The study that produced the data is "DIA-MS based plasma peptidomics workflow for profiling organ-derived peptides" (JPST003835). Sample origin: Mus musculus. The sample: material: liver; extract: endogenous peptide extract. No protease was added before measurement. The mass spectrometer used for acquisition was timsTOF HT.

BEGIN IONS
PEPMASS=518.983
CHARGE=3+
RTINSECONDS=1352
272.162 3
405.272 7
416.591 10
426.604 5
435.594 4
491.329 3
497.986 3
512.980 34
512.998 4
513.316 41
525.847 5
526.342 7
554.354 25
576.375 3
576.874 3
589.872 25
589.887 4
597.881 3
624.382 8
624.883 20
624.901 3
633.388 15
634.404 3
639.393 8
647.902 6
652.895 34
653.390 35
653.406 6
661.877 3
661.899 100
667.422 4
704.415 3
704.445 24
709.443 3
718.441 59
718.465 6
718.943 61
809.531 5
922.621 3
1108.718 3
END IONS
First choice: [Acetyl]-AKKRIAVIGAGASGLT [almost certain]
Calculated monoisotopic mass: 1553.9253 Da; Matched intensity: 78%; Cleavages seen: 9 of 15; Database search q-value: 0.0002; Source protein: Flavin-containing monooxygenase 5 (Fmo5, P97872); Protein positions: 2-17; Protein's organism: Mus musculus; Precursor neutral mass: 1553.927 Da
Ions assigned:
526.342	b4
809.531	b7
405.272	b7²⁺
922.621	b8
525.847	b10²⁺
554.354	b11²⁺
589.872	b12²⁺
633.388	b13²⁺
661.899	b14²⁺
718.441	b15²⁺
272.162	y3-H2O
624.382	b13-H2O²⁺
652.895	b14-H2O²⁺
653.390	b14-NH3²⁺
709.443	b15-H2O²⁺
512.980	precursor-H2O³⁺
513.316	precursor-H2O³⁺ 13C
718.943	b15²⁺ 13C